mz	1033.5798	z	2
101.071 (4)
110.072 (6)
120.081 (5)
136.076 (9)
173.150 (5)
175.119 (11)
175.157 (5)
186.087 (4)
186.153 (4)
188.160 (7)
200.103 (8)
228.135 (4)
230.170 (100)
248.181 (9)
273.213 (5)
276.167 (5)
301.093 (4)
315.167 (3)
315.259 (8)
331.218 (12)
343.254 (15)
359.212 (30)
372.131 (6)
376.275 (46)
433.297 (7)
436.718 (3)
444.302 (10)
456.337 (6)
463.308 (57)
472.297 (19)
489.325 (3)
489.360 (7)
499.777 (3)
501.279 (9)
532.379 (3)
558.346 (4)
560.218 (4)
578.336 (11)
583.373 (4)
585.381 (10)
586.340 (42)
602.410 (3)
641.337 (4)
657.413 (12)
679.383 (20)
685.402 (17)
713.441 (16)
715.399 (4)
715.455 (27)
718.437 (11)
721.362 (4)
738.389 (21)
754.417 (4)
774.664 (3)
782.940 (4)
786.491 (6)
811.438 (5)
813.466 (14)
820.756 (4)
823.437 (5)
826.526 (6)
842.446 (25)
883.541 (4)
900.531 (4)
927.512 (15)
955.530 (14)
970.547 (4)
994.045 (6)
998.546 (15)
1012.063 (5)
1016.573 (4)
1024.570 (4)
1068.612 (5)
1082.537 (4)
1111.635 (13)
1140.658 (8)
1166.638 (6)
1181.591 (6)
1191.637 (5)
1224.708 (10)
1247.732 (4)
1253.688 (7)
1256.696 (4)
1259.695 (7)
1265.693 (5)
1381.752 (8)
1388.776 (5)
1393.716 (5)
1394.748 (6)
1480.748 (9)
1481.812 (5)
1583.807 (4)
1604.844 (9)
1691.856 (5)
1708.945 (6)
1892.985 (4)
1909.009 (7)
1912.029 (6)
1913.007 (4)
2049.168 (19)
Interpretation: (+229.16)-ELNVQNALLYTDSK(+229.16) (prob. 0.99)
Chemical formula: C86[13C]8H154N20[15N]2O29
Calculated mass: 2065.1461 Da
Mass error: -0.5 ppm
Explained intensity: 54%
Bonds covered: 13 of 13
Observed mass: 2065.145 Da
Ions assigned:
101.071  Q immonium
136.076  Y immonium
186.087  NA internal
228.135  LN internal
230.170  tag ion
331.218  a1
359.212  b1
376.275  y1
444.302  a2
463.308  y2
472.297  b2
558.346  a3
578.336  y3
586.340  b3
657.413  a4
679.383  y4
685.402  b4
813.466  b5
842.446  y5
927.512  b6
955.530  y6
970.547  a7
998.546  b7
1024.570  precursor-H2O^2+
1068.612  y7
1111.635  b8
1224.708  b9
1253.688  y9
1381.752  y10

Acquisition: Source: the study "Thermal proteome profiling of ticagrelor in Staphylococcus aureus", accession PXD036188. Organism(s): Staphylococcus aureus. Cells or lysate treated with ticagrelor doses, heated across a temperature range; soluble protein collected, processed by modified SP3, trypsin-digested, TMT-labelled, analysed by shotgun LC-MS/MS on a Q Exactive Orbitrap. Protease: trypsin. Analysis was carried out on Q Exactive.